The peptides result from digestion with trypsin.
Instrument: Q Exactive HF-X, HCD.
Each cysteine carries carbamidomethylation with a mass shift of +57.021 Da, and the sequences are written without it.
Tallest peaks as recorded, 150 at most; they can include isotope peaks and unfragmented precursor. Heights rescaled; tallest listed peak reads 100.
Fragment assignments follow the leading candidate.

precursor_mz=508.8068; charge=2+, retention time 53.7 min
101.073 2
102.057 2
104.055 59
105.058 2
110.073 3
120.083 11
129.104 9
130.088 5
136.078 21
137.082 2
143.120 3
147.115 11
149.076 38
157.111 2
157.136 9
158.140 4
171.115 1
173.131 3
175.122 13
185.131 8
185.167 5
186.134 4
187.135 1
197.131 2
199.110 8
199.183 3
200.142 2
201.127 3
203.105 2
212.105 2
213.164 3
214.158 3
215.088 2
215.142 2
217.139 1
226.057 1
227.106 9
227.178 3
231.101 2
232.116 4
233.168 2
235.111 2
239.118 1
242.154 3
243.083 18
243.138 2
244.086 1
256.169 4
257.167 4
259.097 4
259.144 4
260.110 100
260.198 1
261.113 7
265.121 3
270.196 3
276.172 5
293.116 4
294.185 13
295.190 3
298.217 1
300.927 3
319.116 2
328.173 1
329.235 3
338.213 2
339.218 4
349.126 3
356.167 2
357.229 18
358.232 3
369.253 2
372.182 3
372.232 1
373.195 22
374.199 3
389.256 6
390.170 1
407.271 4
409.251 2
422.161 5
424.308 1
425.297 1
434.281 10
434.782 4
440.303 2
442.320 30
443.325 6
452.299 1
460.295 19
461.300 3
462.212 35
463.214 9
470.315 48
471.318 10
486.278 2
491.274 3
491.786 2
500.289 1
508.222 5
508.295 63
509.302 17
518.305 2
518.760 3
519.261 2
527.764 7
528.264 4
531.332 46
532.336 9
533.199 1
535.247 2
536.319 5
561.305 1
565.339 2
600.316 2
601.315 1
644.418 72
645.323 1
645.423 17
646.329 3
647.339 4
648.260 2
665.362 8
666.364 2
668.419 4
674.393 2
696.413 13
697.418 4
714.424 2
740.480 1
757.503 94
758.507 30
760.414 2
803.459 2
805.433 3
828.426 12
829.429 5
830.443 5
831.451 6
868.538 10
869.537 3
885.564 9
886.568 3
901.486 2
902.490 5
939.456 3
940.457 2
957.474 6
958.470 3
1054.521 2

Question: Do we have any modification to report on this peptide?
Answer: No modifications to list.

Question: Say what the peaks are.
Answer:
175.122: y1 +R
276.172: y2 +T
389.256: y3 +L
460.295: y4 +A
531.332: y5 +A
644.418: y6 +L
757.503: y7 +I
885.564: y8 +Q
260.110: b2 +MQ
373.195: b3 +I
486.278: b4 +L
157.111: y1-H2O
259.144: y2-NH3
372.232: y3-NH3
257.167: y5-H2O++
740.480: y7-NH3
868.538: y8-NH3
434.281: y8-H2O++
243.083: b2-NH3
356.167: b3-NH3
232.116: a2
500.289: precursor-NH3++
157.136: int(LA-CO)
185.131: int(LA)
197.131: int(LT-H2O)
199.183: int(IL-CO)
214.158: int(QI-CO)
215.142: int(LT)
227.178: int(IL)
242.154: int(QI)
256.169: int(LAA)
298.217: int(ILA)
369.253: int(ILAA)
101.073: Q immonium
104.055: M immonium
105.058: M immonium isotope
244.086: b2-NH3 isotope
261.113: b2 isotope
374.199: b3 isotope
434.782: y8-H2O++ isotope
461.300: y4 isotope
532.336: y5 isotope
645.423: y6 isotope
758.507: y7 isotope
869.537: y8-NH3 isotope
886.568: y8 isotope

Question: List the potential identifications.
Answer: {"MQILAALTR": 0.99}

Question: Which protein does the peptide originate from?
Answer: ATP-dependent helicase (CNY62_12670, A0A291C135, Brochothrix thermosphacta), residues 841 to 849 (shared; other genes: 1).

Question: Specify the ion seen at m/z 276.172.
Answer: The peak at m/z 276.172 is the ion y2, which here means the last 2 residues (TR), charge 1+.

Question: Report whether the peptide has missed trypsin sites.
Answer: No site was missed.

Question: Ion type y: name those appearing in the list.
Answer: y1, y2, y3, y4, y5, y6, y7 and y8.